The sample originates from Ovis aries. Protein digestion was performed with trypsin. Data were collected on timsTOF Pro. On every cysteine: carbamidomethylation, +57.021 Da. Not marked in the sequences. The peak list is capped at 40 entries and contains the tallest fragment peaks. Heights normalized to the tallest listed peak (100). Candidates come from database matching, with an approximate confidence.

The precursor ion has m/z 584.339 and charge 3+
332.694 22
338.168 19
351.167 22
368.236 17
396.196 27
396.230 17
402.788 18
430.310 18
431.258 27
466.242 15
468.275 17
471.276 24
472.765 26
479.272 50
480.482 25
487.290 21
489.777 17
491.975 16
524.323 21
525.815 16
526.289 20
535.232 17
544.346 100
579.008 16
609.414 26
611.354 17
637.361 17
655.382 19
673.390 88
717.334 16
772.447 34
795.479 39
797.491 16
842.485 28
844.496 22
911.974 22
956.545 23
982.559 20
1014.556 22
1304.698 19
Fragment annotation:
* 430.310 = y4
* 544.346 = y6 +GG
* 673.390 = y7 +E
* 772.447 = y8 +V
* 956.545 = y10 +PS
* 524.323 = b5
* 795.479 = b8 +ITG
* 655.382 = y7-18
* 1304.698 = b14-17
Putative peptide: LKGPQITGPSVEGGLGLK - probable
PTMs: none | Elemental formula: C78H135N21O24 | Matched intensity: 36% | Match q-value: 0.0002 | Measured neutral mass: 1749.995 Da | Stretches of unproven order: L1-Q5, I6-G8, P9-S10, L15-K18